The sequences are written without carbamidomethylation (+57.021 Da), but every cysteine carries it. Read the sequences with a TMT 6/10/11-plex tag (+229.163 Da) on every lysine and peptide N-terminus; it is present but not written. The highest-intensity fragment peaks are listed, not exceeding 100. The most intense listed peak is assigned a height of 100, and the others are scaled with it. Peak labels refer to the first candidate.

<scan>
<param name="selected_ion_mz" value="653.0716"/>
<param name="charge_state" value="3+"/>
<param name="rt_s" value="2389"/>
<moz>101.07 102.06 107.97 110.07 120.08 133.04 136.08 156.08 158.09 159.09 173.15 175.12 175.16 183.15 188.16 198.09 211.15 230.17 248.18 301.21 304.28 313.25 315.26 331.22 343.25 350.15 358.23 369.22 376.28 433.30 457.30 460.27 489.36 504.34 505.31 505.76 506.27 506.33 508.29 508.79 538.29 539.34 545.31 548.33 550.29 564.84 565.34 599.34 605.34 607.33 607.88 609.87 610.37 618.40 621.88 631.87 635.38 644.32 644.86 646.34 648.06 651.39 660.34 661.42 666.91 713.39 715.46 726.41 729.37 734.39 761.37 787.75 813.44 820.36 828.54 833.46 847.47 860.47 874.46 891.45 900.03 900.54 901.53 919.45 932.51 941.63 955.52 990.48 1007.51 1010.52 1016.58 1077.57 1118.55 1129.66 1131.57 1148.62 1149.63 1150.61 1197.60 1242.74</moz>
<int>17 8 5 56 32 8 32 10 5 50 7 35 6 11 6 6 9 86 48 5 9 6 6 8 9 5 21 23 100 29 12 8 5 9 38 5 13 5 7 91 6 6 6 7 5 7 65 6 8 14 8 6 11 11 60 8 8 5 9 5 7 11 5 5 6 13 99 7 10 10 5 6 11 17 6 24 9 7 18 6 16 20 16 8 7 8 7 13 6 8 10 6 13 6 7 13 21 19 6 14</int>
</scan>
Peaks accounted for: 376.28 -> y1+ +K; 505.31 -> y2+ +E; 618.40 -> y3+ +L; 715.46 -> y4+ +P; 358.23 -> y4++; 828.54 -> y5+ +L; 941.63 -> y6+ +L; 301.21 -> b1+ +A; 1016.58 -> b5+; 508.79 -> b5++; 1129.66 -> b6+ +L; 565.34 -> b6++; 1242.74 -> b7+ +L; 621.88 -> b7++; 102.06 -> imm(E); 230.17 -> cleaved tag
What it could be: {"AKENDLLPLEK": 0.99}
Chemical formula: C80[13C]12H156N17[15N]3O25; Explained intensity: 39%; From protein: Splicing factor, suppressor of white-apricot homolog (Sfswap, D3ZTQ1); Position in protein: 582-592; Protein's organism: Rattus norvegicus; Measured neutral mass: 1956.193 Da
Probable co-eluting peptide: INPDGSQSVVEVPYAR/3 at m/z 654.02, with 175.12 -> y1+; 457.30 -> b2+; 506.27 -> y4+; 605.34 -> y5+; 734.39 -> y6+; 833.46 -> y7+

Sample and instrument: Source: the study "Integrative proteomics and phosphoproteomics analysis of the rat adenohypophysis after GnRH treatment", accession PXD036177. Derived from Rattus norvegicus. Experimental condition: material: adenohypophysis; multiplexed conditions: negative control and GnRH (gonadorelin) treated. The proteins had been digested by trypsin. Mass spectrometer Q Exactive HF, fragmentation HCD.